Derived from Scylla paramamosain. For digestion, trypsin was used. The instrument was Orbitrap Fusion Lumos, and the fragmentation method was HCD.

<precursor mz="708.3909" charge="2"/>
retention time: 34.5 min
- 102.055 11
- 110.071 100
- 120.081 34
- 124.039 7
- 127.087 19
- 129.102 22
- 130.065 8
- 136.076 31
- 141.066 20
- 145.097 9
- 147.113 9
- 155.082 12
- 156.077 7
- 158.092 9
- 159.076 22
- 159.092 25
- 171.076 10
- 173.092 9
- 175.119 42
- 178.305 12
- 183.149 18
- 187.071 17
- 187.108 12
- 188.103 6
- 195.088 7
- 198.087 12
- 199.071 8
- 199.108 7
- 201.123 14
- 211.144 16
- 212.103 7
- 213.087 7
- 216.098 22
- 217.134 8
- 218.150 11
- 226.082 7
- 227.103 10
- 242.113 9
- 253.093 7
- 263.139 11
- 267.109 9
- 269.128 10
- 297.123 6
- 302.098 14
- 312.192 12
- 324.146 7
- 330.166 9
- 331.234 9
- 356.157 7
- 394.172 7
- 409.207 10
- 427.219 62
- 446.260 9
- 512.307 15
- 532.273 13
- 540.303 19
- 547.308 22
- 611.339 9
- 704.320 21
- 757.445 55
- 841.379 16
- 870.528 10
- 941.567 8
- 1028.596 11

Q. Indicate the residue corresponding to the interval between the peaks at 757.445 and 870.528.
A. The spacing comes out at 113.083. That corresponds to leucine or isoleucine (L/I), residue mass 113.084.

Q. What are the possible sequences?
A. {"ATNTSALPITDIAK": 0.99}

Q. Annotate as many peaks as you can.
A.
* 129.102 = y(1)-H2O
* 145.097 = a(2)
* 147.113 = y(1)
* 155.082 = b(2)-H2O
* 173.092 = b(2)
* 201.123 = y(2)-NH3
* 218.150 = y(2)
* 269.128 = b(3)-H2O
* 331.234 = y(3)
* 446.260 = y(4)
* 547.308 = y(5)
* 757.445 = y(7)
* 870.528 = y(8)
* 941.567 = y(9)
* 1028.596 = y(10)

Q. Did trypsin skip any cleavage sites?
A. Missed cleavages: none.

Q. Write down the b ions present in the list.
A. b2.

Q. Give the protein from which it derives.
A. Trifunctional enzyme subunit alpha, mitochondrial (O3P69_019337, A0AAW0SVH0), residues 470 to 483.

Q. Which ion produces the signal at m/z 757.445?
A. The peak at m/z 757.445 is the ion y(7), which here means the last 7 residues (PITDIAK), charge 1+.